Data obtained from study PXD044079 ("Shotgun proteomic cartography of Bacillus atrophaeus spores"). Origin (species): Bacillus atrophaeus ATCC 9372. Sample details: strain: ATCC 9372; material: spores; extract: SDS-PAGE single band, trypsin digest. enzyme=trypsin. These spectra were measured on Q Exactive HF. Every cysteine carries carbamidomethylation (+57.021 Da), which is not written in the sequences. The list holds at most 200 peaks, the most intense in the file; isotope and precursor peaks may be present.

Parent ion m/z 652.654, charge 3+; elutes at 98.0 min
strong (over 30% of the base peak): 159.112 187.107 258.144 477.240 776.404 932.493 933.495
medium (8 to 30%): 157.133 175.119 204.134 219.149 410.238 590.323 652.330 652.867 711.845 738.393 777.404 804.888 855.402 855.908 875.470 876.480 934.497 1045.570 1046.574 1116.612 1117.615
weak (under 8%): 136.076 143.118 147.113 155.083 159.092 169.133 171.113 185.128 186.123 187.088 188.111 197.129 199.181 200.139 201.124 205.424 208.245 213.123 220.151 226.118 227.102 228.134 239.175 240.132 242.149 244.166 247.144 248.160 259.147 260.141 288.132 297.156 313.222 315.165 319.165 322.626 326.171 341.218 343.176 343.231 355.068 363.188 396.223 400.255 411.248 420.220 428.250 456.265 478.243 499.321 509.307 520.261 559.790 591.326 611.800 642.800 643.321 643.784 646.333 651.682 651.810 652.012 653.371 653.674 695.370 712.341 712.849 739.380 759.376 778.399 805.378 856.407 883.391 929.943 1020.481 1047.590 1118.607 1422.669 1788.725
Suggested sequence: VFTWAEYDRIVEQDGK
Reliability: 90%
Alternative assignments: none
Molecular formula: C89H130N22O28; Intensity explained: 18%; Backbone bonds with an ion: 7 of 15; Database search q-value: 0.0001; Protein's organism: Bacillus atrophaeus
Marked peaks: 136.076 Y immonium; 147.113 y1; 159.092 W immonium; 186.123 y2-H2O; 187.107 y2-NH3; 188.111 y2-NH3 13C; 204.134 y2; 219.149 a2; 220.151 a2 13C; 247.144 b2; 319.165 y3; 611.800 y10²⁺; 711.845 y12²⁺; 712.341 y12²⁺ 13C; 712.849 y12²⁺ 13C2; 804.888 y13²⁺; 855.402 y14²⁺; 855.908 y14²⁺ 13C; 856.407 y14²⁺ 13C2; 1422.669 y12
Probable co-eluting peptide: SVAIGVWIGTGSR, charge 2, m/z 651.86; its peaks: 175.119 y1; 258.144 b3; 420.220 y4; 428.250 b5; 477.240 y5; 590.323 y6; 776.404 y7; 875.470 y8; 932.493 y9; 1116.612 y11